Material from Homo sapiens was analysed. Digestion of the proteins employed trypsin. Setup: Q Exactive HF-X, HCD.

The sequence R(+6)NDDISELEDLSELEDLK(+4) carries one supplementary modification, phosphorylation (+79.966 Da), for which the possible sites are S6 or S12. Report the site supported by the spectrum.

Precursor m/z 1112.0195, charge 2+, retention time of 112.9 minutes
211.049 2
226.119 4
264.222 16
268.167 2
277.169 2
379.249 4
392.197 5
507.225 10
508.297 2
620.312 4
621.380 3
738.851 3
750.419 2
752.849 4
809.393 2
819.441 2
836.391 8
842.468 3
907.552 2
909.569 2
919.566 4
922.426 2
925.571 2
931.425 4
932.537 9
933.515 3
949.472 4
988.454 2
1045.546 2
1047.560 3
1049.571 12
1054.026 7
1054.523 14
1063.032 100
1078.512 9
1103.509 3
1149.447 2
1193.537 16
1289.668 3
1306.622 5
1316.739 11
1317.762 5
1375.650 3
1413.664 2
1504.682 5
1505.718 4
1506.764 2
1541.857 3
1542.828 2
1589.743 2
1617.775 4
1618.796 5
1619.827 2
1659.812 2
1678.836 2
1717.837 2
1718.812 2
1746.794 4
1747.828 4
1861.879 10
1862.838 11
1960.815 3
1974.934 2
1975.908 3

Result: site S12, R(+6)NDDISELEDLS(ph)ELEDLK(+4). The site that agrees with b7 at 836.391, b9 at 1078.512 and b10 at 1193.537 is S12 and not S6.

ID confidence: 99%
Annotated peaks: [(1063.032, "precursor-H3PO4^2"), (264.222, "y2"), (1193.537, "b10"), (507.225, "b4"), (932.537, "y8-H3PO4"), (1078.512, "b9"), (836.391, "b7"), (392.197, "b3"), (1306.622, "b11"), (1504.682, "b13-H3PO4"), (949.472, "b8"), (620.312, "b5"), (752.849, "b13-H3PO4^2"), (379.249, "y3"), (931.425, "b16-H3PO4^2"), (1746.794, "b15-H3PO4"), (1617.775, "b14-H3PO4"), (1047.560, "y9-H3PO4"), (1375.650, "b12-H3PO4"), (1289.668, "y11-H3PO4"), (1103.509, "precursor-NH3^2"), (621.380, "y5"), (819.441, "y7-H3PO4"), (809.393, "b14-H3PO4^2"), (1974.934, "b17-H3PO4"), (750.419, "y6"), (508.297, "y4"), (277.169, "b2")]